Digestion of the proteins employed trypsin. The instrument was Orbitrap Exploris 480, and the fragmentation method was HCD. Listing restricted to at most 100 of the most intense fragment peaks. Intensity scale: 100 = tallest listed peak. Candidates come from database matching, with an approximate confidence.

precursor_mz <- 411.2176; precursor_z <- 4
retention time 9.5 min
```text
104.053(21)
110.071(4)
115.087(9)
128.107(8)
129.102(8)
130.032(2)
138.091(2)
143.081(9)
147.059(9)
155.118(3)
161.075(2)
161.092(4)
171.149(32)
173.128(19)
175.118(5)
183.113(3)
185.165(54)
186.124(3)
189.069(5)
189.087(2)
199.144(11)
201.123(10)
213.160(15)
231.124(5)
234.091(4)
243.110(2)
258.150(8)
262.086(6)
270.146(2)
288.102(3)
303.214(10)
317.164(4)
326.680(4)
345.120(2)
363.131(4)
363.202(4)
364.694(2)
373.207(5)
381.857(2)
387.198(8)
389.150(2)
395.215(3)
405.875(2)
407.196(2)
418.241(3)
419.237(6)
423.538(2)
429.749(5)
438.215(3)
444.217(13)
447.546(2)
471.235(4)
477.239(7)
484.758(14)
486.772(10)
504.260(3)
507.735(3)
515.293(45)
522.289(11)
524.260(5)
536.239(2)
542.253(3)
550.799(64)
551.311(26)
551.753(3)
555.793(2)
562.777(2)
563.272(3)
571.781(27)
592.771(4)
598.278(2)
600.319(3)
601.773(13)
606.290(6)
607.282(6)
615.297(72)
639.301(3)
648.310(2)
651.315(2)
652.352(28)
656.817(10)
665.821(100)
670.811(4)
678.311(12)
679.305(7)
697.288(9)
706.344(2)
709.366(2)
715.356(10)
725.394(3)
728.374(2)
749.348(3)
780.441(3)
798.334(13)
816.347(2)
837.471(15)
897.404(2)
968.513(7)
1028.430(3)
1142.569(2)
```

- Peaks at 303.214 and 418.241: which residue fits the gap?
  The two peaks differ by 115.027; this matches aspartate (D), residue mass 115.027.

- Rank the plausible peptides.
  {"IVVTSC(+71.04)MGKHPDRK": "high, 90%"}

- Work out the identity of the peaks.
  immonium M at 104.053, immonium H at 110.071, y(1)-H2O at 129.102, int MG-CO at 161.075, int TS-CO at 161.092, int VV-CO at 171.149, int VT-CO at 173.128, int VT-H2O at 183.113, a(2) at 185.165, int GK at 186.124, int MG at 189.069, int TS at 189.087, int VV at 199.144, int VT at 201.123, b(2) at 213.160, int SC(+71.04)-CO at 234.091, y(4)^2+ at 258.150, int SC(+71.04) at 262.086, y(2) at 303.214, int MGK at 317.164, y(5)^2+ at 326.680, int TSC(+71.04)-H2O at 345.120, int TSC(+71.04) at 363.131, y(3) at 418.241, y(7)^2+ at 419.237, y(11)^3+ at 444.217, y(12)^3+ at 477.239, y(8)^2+ at 484.758, y(4) at 515.293, y(9)-H2O^2+ at 562.777, y(9)-NH3^2+ at 563.272, y(9)^2+ at 571.781, y(10)-H2O^2+ at 606.290, y(10)^2+ at 615.297, y(5) at 652.352, y(11)-H2O^2+ at 656.817, y(11)^2+ at 665.821, y(12)-H2O^2+ at 706.344, y(12)^2+ at 715.356, y(6) at 780.441, y(7) at 837.471, y(8) at 968.513

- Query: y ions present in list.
  y2, y3, y4, y5, y6, y7, y8, y9, y10, y11 and y12.